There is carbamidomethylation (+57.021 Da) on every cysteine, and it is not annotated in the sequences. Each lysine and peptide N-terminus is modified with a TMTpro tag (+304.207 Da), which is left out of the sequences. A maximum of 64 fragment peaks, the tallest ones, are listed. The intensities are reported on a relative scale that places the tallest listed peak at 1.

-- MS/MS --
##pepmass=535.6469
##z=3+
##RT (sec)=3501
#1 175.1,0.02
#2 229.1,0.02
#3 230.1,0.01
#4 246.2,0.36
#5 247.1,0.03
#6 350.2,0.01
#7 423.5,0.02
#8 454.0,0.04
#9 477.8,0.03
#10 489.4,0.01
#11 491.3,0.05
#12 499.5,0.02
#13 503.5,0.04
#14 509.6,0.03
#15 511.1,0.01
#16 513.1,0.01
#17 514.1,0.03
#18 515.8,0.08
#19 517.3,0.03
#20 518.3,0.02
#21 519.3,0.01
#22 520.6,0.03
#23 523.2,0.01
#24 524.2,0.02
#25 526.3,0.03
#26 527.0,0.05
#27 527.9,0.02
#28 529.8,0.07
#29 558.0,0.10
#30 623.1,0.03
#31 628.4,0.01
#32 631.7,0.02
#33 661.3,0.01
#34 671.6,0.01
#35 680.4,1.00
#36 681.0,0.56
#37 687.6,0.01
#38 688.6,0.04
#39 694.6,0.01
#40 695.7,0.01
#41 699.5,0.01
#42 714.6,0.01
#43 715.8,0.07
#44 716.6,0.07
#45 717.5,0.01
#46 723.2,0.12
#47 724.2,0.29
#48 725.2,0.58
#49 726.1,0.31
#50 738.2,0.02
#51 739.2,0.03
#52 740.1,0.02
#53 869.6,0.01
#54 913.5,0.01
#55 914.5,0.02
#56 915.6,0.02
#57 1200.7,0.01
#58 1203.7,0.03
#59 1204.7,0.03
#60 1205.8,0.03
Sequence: GEHALKDAR - 98%
Modifications: only the fixed ones
Elemental formula: C57[13C]14H119N17[15N]4O20
Theoretical neutral mass: 1603.9291 Da
Backbone bonds with an ion: 3 of 8
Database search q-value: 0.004
What each peak is:
b(7)++	680.4
y(2)+	246.2
y(7)++	558.0
p-H2O+++	529.8
b(8)++	715.8
b(2)+	491.3
y(1)+	175.1

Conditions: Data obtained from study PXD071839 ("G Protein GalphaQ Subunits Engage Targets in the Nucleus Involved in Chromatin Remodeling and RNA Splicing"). The sample under study is from Homo sapiens. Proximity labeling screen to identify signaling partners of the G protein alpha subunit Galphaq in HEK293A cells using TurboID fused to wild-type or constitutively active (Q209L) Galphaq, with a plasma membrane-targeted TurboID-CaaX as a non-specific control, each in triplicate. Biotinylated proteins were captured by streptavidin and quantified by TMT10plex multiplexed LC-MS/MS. Sample conditions: strain: HEK293A; material: cells; extract: streptavidin pulldown of biotinylated proteins; multiplexed conditions: Galphaq(Q209L)-TurboID, Galphaq(wild type)-TurboID, TurboID-CaaX control. Cleaved with trypsin. Data were collected with CID fragmentation on Orbitrap Fusion. Fragment masses are of low resolution, good to about 0.5 m/z.